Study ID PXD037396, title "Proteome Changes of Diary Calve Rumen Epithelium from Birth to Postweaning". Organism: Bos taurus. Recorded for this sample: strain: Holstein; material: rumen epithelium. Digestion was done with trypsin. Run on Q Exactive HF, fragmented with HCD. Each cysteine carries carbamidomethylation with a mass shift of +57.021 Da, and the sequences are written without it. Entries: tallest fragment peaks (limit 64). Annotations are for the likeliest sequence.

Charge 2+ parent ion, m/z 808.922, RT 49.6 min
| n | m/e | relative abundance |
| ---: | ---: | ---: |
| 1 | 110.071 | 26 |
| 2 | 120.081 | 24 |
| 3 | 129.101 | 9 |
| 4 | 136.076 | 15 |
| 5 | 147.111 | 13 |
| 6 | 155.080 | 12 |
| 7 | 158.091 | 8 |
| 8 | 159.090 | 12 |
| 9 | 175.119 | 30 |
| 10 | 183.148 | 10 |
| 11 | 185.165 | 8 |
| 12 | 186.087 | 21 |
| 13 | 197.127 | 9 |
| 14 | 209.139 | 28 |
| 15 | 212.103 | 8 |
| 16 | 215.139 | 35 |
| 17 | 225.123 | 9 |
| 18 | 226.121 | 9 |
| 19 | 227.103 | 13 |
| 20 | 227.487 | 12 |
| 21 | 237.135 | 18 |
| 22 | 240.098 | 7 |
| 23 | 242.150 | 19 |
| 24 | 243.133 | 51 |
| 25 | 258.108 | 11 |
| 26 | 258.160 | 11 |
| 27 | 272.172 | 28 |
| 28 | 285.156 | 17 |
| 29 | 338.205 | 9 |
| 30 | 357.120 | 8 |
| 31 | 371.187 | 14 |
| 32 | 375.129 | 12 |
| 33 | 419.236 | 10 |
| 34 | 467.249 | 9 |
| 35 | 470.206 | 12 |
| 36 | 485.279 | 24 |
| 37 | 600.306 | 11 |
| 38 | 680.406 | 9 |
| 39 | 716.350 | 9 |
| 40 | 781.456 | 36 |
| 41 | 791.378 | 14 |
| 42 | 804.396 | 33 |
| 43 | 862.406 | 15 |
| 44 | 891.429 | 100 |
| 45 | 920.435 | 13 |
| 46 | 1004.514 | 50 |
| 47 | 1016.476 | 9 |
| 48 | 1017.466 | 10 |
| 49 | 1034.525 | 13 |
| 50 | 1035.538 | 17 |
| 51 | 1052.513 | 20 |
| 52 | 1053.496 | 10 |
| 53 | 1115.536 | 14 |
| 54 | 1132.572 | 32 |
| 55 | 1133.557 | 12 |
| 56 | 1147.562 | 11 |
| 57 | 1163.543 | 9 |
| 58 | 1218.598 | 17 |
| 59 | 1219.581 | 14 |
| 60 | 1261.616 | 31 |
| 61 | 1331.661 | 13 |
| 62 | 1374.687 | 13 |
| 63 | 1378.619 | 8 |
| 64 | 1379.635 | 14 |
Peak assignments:
mz,ion
120.081,immonium F
158.091,y_1-NH3
175.119,y_1
197.127,int VP
215.139,a_2
225.123,b_2-H2O
240.098,int EQ-H2O
242.150,int QI
243.133,b_2
258.108,int EQ
272.172,y_2
338.205,b_3-H2O
467.249,b_4-H2O
485.279,y_4
600.306,y_5
804.396,y_7
891.429,y_8
1004.514,y_9
1115.536,b_10-NH3
1261.616,y_11
1374.687,y_12
Top hit: ELLEQISGFDNVPR
P(correct): 99%
Mods: none; Elemental formula: C71H113N19O24; Explained intensity: 47%; Backbone bonds with an ion: 9 of 13; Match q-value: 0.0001; Neutral mass: 1615.829 Da